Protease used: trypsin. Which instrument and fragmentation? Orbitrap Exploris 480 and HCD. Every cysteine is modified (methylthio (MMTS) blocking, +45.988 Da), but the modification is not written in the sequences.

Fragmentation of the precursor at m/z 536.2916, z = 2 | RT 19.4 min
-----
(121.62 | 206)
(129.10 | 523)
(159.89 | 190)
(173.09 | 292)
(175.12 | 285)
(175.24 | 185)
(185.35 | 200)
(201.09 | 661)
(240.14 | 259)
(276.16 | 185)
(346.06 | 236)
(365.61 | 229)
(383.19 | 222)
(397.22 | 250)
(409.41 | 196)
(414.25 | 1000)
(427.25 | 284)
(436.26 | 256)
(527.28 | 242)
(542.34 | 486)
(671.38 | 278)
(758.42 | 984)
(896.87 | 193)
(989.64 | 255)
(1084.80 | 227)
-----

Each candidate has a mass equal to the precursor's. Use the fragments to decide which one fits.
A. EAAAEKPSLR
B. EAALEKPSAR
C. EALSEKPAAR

Answer C: EALSEKPAAR.

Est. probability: 0.99
Assignments: a2 at 173.09, y1 at 175.12, b2 at 201.09, PAA internal at 240.14, b4-18 at 383.19, y4-17 at 397.22, y4 at 414.25, y8-18^2+ at 427.25, y8^2+ at 436.26, parent-18^2+ at 527.28, y5 at 542.34, y6 at 671.38, y7 at 758.42